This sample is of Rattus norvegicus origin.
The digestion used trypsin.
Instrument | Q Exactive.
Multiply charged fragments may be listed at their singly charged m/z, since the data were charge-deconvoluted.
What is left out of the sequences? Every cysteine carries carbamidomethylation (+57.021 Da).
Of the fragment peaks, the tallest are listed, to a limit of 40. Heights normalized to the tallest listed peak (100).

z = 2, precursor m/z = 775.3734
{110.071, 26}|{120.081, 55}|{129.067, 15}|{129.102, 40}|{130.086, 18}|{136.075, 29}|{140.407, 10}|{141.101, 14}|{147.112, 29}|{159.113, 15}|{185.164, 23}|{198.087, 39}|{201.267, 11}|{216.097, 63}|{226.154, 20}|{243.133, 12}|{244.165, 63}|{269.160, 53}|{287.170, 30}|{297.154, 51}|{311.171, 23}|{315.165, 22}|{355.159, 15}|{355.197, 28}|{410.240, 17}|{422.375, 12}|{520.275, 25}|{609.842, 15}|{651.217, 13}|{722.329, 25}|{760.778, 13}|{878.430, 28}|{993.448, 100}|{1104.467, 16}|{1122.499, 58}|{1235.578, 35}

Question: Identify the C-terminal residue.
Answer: K, lysine.

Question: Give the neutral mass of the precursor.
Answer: With 1.00728 as the proton mass, (m/z − 1.00728) × 2 = 1548.732 Da.

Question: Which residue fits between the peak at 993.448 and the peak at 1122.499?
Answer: Measured gap 129.051 versus residue mass 129.043: a match to glutamate (E).

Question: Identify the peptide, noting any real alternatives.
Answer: AGSVLEN(+0.98)GVSDFEPK 0.99

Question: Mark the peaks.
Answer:
- y9, 993.45
- y2, 244.17
- b3, 216.10
- y10, 1122.50
- F immonium, 120.08
- b4-H2O, 297.15
- y1-H2O, 129.10
- b3-H2O, 198.09
- y11, 1235.58
- a4, 287.17
- y1, 147.11
- y3-H2O, 355.20
- y8, 878.43
- y4, 520.28
- y6, 722.33
- b4, 315.17
- y2-H2O, 226.15
- y1-NH3, 130.09
- b5-H2O, 410.24
- y10-H2O, 1104.47
- b2, 129.07
- int(LE), 243.13

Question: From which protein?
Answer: Spermatogenesis associated, serine-rich 2 (Spats2, A0A8I6ANK6), residues 194 to 208 (not unique: other genes encoding it, 1).

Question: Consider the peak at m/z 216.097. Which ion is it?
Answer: m/z 216.097 represents b3, namely the first 3 residues (AGS), charge 1+.

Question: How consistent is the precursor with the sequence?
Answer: Using the theoretical m/z of 775.3727, one obtains an error of +1.0 ppm.

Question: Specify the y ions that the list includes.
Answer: y1, y2, y4, y6, y8, y9, y10 and y11.